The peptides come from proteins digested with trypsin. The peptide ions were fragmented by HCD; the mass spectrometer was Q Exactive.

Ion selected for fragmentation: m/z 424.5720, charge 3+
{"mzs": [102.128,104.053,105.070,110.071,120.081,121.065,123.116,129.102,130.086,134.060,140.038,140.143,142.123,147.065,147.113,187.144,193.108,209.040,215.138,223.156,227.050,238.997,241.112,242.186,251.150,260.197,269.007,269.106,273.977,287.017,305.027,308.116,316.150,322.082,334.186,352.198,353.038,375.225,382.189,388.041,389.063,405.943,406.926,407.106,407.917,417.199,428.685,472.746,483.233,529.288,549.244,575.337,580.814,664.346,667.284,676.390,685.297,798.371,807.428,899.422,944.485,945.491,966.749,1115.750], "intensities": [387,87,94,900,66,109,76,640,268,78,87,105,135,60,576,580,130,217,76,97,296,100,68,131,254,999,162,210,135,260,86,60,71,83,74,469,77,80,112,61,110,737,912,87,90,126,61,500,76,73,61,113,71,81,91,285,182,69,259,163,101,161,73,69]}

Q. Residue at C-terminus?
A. Lysine [K].

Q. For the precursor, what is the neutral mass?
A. 1270.694 Da [(m/z − 1.00728) × 3].

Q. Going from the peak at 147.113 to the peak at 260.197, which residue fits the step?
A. Observed difference: 113.084. Matching residue: leucine or isoleucine (L/I). Residue mass: 113.084.

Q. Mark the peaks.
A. imm. M 104.053; imm. H 110.071; y1-H2O 129.102; y1-NH3 130.086; y1 147.113; a2 187.144; b2 215.138; y2-H2O 242.186; y2 260.197; int(SLD) 316.150; int(TLH-H2O) 334.186; int(TLH) 352.198; y3 375.225; int(LHM) 382.189; int(TSLD) 417.199; y8²⁺ 472.746; y9²⁺ 529.288; y5 575.337; y6 676.390; y7 807.428; y8 944.485

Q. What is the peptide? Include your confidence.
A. ITLHMTSLDLK (0.99)